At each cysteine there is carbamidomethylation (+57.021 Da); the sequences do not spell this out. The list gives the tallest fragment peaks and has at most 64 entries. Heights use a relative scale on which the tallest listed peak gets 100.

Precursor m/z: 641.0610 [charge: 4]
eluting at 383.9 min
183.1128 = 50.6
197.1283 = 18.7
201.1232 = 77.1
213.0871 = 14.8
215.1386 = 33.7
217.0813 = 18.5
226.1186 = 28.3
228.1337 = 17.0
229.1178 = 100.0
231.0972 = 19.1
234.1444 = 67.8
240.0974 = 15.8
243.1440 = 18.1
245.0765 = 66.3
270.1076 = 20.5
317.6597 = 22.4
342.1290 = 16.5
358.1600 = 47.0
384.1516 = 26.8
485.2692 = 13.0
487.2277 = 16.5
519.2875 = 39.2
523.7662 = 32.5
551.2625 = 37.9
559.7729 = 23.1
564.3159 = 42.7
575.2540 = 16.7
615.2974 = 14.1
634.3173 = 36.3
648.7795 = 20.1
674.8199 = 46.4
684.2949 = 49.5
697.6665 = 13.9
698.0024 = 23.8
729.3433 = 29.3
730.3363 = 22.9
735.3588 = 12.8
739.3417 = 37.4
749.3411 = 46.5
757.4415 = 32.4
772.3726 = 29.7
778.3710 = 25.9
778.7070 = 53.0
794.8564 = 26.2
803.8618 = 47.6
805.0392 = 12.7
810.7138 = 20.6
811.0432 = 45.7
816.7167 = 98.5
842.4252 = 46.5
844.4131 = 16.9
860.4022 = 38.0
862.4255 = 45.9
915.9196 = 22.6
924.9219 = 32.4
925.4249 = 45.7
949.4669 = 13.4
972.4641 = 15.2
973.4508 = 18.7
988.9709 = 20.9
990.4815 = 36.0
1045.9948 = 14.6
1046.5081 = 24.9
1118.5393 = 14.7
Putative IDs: {"IDELNKEIEETEQQLDDRESK": "99%"}
Monoisotopic mass: 2560.2140 Da; Precursor mass error: +0.3 ppm; Intensity explained: 71%; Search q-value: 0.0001; Residues whose order the peaks leave open: T11-E12, R18-E19, S20-K21
Ion assignments: a_2 201.1232, internal-ET-H2O 213.0871, internal-ES 217.0813, internal-LN 228.1337, b_2 229.1178, internal-ET 231.0972, y_2 234.1444, internal-NK 243.1440, internal-DE 245.0765, y_5^2 317.6597, b_3 358.1600, internal-ELNK 485.2692, y_8-NH3^2 487.2277, y_4 519.2875, y_9-NH3^2 551.2625, y_9^2 559.7729, y_5 634.3173, y_11^2 674.8199, y_17^3 697.6665, y_17^3 iso1 698.0024, y_12-H2O^2 730.3363, y_18^3 735.3588, y_12^2 739.3417, y_6 749.3411, y_19^3 778.3710, y_19^3 iso1 778.7070, y_13-H2O^2 794.8564, y_13^2 803.8618, y_20^3 816.7167, b_7 842.4252, y_7-H2O 844.4131, y_14^2 860.4022, y_7 862.4255, y_15-H2O^2 915.9196, y_15^2 924.9219, y_15^2 iso1 925.4249, y_8-H2O 972.4641, y_8-NH3 973.4508, y_16^2 988.9709, y_8 990.4815, y_17^2 1045.9948, y_9 1118.5393

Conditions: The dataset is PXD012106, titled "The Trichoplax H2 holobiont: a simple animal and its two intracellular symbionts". Organism(s): Trichoplax sp. H2. Conditions of this sample: material: whole animals. Proteins were digested with trypsin. Precursors were fragmented using HCD; instrument: Q Exactive.